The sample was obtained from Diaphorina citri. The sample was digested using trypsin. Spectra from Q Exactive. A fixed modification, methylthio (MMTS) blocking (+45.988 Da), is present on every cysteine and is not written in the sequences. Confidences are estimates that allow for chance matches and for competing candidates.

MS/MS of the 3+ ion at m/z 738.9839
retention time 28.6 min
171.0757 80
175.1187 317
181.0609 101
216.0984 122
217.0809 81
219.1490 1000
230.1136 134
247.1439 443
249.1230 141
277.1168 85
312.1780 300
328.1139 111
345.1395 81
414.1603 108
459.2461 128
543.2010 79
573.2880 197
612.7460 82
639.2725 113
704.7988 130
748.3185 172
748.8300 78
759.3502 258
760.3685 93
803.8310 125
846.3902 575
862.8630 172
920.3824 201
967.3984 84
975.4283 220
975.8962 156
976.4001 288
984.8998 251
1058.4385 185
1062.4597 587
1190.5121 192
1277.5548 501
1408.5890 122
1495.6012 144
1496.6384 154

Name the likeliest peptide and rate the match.
VFEDTQSMSQSESGENFHR
Match probability: 99%

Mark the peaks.
175.1187 (y1), 312.1780 (y2), 459.2461 (y3), 573.2880 (y4), 759.3502 (y6), 846.3902 (y7), 975.4283 (y8), 1062.4597 (y9), 1190.5121 (y10), 1277.5548 (y11), 639.2725 (y11^2), 1408.5890 (y12), 704.7988 (y12^2), 748.3185 (y13^2), 862.8630 (y15^2), 920.3824 (y16^2), 984.8998 (y17^2), 1058.4385 (y18^2), 247.1439 (b2), 803.8310 (y14-17^2), 975.8962 (y17-18^2), 976.4001 (y17-17^2), 219.1490 (a2), 216.0984 (internal QS), 217.0809 (internal DT), 230.1136 (internal TQ), 249.1230 (internal FE-28), 277.1168 (internal FE), 345.1395 (internal DTQ)

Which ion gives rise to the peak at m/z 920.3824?
You are looking at y16^2 at m/z 920.3824, which corresponds to the last 16 residues (DTQSMSQSESGENFHR), charge 2+.